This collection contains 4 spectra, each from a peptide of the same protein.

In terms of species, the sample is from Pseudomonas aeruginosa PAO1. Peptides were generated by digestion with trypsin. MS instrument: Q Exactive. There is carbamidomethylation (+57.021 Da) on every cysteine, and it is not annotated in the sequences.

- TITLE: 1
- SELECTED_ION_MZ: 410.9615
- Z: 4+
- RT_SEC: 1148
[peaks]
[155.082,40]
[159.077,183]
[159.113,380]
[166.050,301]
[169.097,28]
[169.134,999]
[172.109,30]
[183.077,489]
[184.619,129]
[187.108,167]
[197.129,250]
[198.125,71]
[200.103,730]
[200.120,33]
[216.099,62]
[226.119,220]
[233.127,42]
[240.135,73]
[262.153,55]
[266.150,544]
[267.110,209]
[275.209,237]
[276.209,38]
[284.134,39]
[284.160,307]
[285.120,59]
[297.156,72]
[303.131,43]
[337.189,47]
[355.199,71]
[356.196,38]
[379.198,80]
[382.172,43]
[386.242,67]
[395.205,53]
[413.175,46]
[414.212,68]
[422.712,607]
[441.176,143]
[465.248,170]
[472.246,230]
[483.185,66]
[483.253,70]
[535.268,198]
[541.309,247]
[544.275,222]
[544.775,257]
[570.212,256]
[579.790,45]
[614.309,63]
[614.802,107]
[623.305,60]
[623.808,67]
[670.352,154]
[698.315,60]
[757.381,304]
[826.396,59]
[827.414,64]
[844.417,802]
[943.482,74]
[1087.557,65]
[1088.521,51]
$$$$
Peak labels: y2+ +KK at 275.21, y4+ +HE at 541.31, y5+ +E at 670.35, y6+ +S at 757.38, y6++ at 379.20, y7+ +S at 844.42, y7++ at 422.71, y8+ +V at 943.48, y8++ at 472.25, y10++ +GS at 544.28, y11++ +A at 579.79, y12++ +S at 623.31, b2+ +AQ at 200.10, b3+ +P at 297.16, b5+ +VS at 483.25, y3-H2O+ at 386.24, y4-H2O++ at 262.15, y7-H2O+ at 826.40, y10-H2O++ at 535.27, y12-H2O++ at 614.31, y12-NH3++ at 614.80, b2-NH3+ at 183.08, b5-H2O+ at 465.25, a2+ at 172.11, internal SA at 159.08, internal VS-CO at 159.11, internal VS-H2O at 169.10, internal PV-CO at 169.13, internal VS at 187.11, internal PV at 197.13, internal QP-CO at 198.13, internal SAG at 216.10, internal QP at 226.12, internal PVS-H2O at 266.15, internal EH at 267.11, internal PVS at 284.16, internal SAGS at 303.13, internal PVSA at 355.20, internal HEK at 395.21, internal SSEH at 441.18, internal SEHE at 483.19, y10++ M+1 at 544.78, y12++ M+1 at 623.81
Candidate: AQPVSAGSVSSEHEKK
Probability: 99%

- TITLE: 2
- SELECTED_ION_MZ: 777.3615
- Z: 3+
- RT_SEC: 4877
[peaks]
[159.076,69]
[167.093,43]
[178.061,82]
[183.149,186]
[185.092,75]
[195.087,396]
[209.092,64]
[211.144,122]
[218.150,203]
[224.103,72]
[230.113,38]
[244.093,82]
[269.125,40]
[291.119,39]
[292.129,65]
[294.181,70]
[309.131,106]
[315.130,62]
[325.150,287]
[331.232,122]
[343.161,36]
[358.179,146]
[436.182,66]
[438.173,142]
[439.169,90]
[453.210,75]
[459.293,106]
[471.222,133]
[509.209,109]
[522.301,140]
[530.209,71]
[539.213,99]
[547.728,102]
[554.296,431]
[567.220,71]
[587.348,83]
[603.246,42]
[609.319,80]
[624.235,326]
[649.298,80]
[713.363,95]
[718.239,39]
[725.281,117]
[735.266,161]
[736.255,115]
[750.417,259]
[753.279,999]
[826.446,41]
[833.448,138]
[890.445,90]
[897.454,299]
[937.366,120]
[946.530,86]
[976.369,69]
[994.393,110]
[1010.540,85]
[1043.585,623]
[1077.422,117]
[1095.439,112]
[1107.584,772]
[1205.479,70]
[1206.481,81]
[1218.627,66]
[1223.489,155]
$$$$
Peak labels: y2+ +AK at 218.15, y3+ +I at 331.23, y4+ +Q at 459.29, y5+ +Q at 587.35, y5++ at 294.18, y6+ +Y at 750.42, y7+ +M(ox) at 897.45, y8+ +L at 1010.54, y9+ +P at 1107.58, y9++ at 554.30, b2+ +GH at 195.09, b3+ +N at 309.13, b4+ +E at 438.17, b5+ +A at 509.21, b6+ +D at 624.24, b7+ +E at 753.28, b9+ +PS at 937.37, b10+ +G at 994.39, b11+ +T at 1095.44, b12+ +Q at 1223.49, y7-CH4SO+ at 833.45, y8-CH4SO+ at 946.53, y9-CH4SO+ at 1043.59, y9-CH4SO++ at 522.30, y10-NH3+ at 1218.63, b3-H2O+ at 291.12, b7-H2O+ at 735.27, b7-NH3+ at 736.26, b10-H2O+ at 976.37, b11-H2O+ at 1077.42, b11-H2O++ at 539.21, b12-H2O+ at 1205.48, b12-NH3+ at 1206.48, b12-H2O++ at 603.25, a2+ at 167.09, a7+ at 725.28, internal GT at 159.08, internal PL-CO at 183.15, internal PS at 185.09, internal PL at 211.14, internal TQ at 230.11, internal NE at 244.09, internal YQ at 292.13, internal NEA at 315.13, internal PSGT at 343.16, internal PLM(ox) at 358.18, internal PSGTQ at 471.22, internal M(ox)YQQ at 567.22, internal PLM(ox)YQ at 649.30
Candidate: GHNEADEPSGTQPLM(ox)YQQIAK
Probability: 99%

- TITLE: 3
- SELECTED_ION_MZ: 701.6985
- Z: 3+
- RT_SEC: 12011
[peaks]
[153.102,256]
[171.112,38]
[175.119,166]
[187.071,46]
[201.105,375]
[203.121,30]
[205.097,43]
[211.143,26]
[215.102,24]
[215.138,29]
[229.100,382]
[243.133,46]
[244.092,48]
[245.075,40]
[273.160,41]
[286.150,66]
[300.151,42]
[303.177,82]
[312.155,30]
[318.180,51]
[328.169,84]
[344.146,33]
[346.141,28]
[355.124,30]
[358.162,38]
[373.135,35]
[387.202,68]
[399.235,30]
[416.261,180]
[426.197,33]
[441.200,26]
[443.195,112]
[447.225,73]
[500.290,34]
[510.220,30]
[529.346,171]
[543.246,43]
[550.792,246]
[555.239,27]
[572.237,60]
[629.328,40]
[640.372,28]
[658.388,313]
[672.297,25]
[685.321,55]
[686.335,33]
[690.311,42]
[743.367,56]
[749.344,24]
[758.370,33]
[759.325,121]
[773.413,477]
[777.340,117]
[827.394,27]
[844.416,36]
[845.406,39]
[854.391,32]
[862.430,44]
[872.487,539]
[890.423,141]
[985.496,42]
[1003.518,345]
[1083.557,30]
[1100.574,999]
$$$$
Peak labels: y1+ +R at 175.12, y2+ +Q at 303.18, y3+ +I at 416.26, y4+ +I at 529.35, y5+ +E at 658.39, y6+ +D at 773.41, y7+ +V at 872.49, y9++ +PM at 550.79, b2+ +FG at 205.10, b3+ +L at 318.18, b4+ +E at 447.23, b7+ +GGE at 690.31, b8+ +S at 777.34, b9+ +L at 890.42, b10+ +I at 1003.52, y2-NH3+ at 286.15, y3-NH3+ at 399.24, y5-H2O+ at 640.37, y9-NH3+ at 1083.56, b7-H2O+ at 672.30, b8-H2O+ at 759.33, b10-H2O+ at 985.50, a8+ at 749.34, a9+ at 862.43, internal GL at 171.11, internal EG at 187.07, internal PM-CO at 201.11, internal IP at 211.14, internal VD at 215.10, internal LE-CO at 215.14, internal PM at 229.10, internal LE at 243.13, internal EGG at 244.09, internal DE at 245.08, internal PMV at 328.17, internal VDE at 344.15, internal MVD at 346.14, internal DEI at 358.16, internal EGGE at 373.14, internal PMVD at 443.20, internal PMVDE at 572.24, internal PMVDEI at 685.32
Candidate: FGLEGGESLIPMVDEIIQR
Probability: 99%

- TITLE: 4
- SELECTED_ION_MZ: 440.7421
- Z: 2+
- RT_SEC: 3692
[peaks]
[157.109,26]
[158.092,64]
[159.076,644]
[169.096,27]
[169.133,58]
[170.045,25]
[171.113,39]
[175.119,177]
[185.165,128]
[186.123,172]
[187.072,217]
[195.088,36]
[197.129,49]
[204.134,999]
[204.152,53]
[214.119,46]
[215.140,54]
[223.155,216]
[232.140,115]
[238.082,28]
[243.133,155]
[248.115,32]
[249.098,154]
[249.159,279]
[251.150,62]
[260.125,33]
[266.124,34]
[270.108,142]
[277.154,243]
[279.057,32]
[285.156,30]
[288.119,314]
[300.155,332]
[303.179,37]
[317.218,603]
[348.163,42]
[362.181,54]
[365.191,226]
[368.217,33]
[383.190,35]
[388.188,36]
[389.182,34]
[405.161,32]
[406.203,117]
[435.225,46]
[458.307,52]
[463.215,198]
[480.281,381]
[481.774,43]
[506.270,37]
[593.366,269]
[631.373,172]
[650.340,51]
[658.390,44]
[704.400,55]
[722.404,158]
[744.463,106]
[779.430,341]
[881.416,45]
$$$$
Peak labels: y2+ +GK at 204.13, y3+ +I at 317.22, y4+ +Y at 480.28, y5+ +L at 593.37, y6+ +E at 722.40, y7+ +G at 779.43, b2+ +TG at 159.08, b3+ +E at 288.12, y2-H2O+ at 186.12, y6-H2O+ at 704.40, b3-H2O+ at 270.11, b4-H2O+ at 383.19, a3+ at 260.13, internal IG at 171.11, internal GE at 187.07, internal EL-CO at 215.14, internal EL at 243.13, internal LY-CO at 249.16, internal LY at 277.15, internal GEL at 300.16
Candidate: TGELYIGK
Probability: 99%

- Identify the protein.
  2-oxoglutarate dehydrogenase E1 component (sucA, Q9I3D3).

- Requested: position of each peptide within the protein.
  AQPVSAGSVSSEHEKK (77-92), TGELYIGK (145-152), FGLEGGESLIPMVDEIIQR (233-251), GHNEADEPSGTQPLMYQQIAK (465-485).

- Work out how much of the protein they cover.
  The covered part amounts to 64 of 943 residues (7%).